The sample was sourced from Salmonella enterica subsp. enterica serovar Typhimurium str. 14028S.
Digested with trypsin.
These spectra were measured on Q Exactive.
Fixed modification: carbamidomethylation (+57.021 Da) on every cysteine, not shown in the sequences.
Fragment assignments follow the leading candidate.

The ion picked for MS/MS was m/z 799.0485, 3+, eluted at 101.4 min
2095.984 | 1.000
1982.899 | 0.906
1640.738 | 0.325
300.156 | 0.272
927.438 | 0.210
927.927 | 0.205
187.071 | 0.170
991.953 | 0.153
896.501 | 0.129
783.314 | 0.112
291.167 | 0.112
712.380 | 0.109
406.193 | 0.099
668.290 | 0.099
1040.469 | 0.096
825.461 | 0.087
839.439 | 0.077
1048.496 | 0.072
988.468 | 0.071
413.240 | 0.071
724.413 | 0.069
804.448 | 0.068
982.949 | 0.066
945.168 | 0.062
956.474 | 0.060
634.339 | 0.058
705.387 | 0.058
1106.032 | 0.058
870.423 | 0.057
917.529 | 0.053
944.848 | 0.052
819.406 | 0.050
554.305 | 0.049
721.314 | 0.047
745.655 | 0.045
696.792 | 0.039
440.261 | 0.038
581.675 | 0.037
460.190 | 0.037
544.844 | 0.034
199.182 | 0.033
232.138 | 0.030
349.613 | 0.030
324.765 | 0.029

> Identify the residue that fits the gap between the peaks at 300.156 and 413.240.
The step is 113.084; leucine or isoleucine (L/I) has residue mass 113.084 and matches it.

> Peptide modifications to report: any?
No modification to report.

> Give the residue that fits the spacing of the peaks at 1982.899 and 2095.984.
Measured gap 113.085 versus residue mass 113.084: a match to leucine or isoleucine (L/I).

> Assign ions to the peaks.
m/z 291.167: y3
m/z 406.193: y4
m/z 668.290: y6
m/z 783.314: y7
m/z 1640.738: y15
m/z 927.438: y17^2
m/z 1982.899: y18
m/z 991.953: y18^2
m/z 2095.984: y19
m/z 1048.496: y19^2
m/z 187.071: b2
m/z 300.156: b3
m/z 413.240: b4
m/z 982.949: y18-H2O^2

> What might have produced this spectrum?
1. DALLENVTVREDGTVDFDDGSK, 99%
Further peaks fit a co-eluting peptide: SLGQFNLDGINPAPR, charge 2, m/z 799.92; its peaks: y4 440.261, y5 554.305, y7 724.413, y8 839.439